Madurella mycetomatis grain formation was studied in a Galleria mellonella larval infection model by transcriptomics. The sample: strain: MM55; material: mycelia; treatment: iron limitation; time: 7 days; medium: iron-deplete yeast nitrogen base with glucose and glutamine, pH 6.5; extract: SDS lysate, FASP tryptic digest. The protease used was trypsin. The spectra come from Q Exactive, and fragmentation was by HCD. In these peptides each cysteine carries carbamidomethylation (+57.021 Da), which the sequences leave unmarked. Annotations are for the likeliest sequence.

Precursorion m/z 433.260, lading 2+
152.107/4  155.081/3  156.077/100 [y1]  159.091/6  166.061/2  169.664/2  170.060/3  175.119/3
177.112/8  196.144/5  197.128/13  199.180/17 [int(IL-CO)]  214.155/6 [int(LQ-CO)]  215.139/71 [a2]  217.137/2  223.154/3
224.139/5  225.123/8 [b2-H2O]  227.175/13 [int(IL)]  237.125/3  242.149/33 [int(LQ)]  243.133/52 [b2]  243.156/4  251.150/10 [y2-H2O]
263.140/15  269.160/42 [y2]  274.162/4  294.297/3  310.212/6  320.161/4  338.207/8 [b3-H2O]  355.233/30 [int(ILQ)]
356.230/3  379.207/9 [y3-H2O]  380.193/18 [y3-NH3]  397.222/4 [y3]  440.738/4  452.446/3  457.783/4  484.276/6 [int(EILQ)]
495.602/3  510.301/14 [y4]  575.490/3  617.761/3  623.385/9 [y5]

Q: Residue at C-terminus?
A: It is histidine (H).

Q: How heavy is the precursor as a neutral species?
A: By the relation M = (m/z − 1.00728) × 2, M is 864.505 Da.

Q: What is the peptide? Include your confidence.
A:
- LEILQIH - 98%

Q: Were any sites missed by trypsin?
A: No.

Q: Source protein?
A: Cell division control protein 48 (MMYC01_207717, A0A175VYV0), residues 398 to 404.

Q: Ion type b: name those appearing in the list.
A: b2.